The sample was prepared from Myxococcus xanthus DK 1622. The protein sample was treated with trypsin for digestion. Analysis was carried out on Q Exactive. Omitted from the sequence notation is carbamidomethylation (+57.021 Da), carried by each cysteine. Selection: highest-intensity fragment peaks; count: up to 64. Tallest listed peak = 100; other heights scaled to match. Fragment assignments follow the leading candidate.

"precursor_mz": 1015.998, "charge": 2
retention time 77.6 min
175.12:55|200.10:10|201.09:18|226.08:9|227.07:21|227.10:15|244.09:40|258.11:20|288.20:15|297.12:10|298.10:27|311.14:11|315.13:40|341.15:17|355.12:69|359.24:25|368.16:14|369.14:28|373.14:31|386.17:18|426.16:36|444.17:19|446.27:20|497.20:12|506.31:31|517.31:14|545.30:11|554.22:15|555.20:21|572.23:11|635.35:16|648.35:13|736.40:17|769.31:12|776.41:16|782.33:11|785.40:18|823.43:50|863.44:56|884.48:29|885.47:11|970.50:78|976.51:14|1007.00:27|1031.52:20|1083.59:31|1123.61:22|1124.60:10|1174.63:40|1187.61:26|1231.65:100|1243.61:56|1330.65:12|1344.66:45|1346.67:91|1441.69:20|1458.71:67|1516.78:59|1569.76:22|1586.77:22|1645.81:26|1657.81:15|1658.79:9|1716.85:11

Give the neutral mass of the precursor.
The expression (m/z − 1.00728) × 2 evaluates to 2029.981 Da.

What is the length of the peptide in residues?
20 residues.

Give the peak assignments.
175.12	y1
359.24	y3
446.27	y4
517.31	y5
648.35	y6
776.41	y7
863.44	y8
1174.63	y11
1231.65	y12
1346.67	y13
1516.78	y15
1645.81	y16
1716.85	y17
244.09	b2
315.13	b3
386.17	b4
572.23	b6
226.08	b2-H2O
227.07	b2-NH3
297.12	b3-H2O
298.10	b3-NH3
368.16	b4-H2O
369.14	b4-NH3
497.20	b5-H2O
554.22	b6-H2O
555.20	b6-NH3
782.33	b8-H2O
1007.00	precursor-H2O++
201.09	int. AE
258.11	int. DAA

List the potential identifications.
QDAAEGLDGPTLSQMASLAR (99%)
Likely co-fragmented peptide: EDQAQNTCIFSTEFALR (2+, m/z 1015.47): y2 288.20, b3 373.14, b4 444.17, y4 506.31, y5 635.35, y6 736.40, y7 823.43, y8 970.50, y9 1083.59, y10 1243.61, y11 1344.66, y12 1458.71, y13 1586.77